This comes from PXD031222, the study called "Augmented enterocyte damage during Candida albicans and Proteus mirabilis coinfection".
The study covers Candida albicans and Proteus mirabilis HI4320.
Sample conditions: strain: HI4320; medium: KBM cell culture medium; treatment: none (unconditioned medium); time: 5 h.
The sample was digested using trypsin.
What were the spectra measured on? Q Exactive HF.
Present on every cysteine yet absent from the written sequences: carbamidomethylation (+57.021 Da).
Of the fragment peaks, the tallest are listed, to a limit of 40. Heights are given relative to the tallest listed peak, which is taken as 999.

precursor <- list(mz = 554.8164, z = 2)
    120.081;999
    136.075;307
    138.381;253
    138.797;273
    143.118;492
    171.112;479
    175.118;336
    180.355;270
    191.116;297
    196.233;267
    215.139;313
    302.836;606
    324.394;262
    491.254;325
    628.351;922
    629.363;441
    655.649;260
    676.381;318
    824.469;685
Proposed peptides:
#1 AVNPVPWLGR | 0.90
Modified residues: none | Chemical formula: C52H81N15O12 | Monoisotopic mass: 1107.6189 Da | Precursor mass error: -0.6 ppm | Share of listed intensity explained: 36% | Protein: Exported peptidase (PMI3180, B4F136) | Taxon: Proteus mirabilis | Residues whose order the peaks leave open: A1-V2, P4-V5, P6-G9
Identified fragments: [(175.12, "y1"), (628.35, "y5"), (824.47, "y7"), (171.11, "b2"), (143.12, "a2")]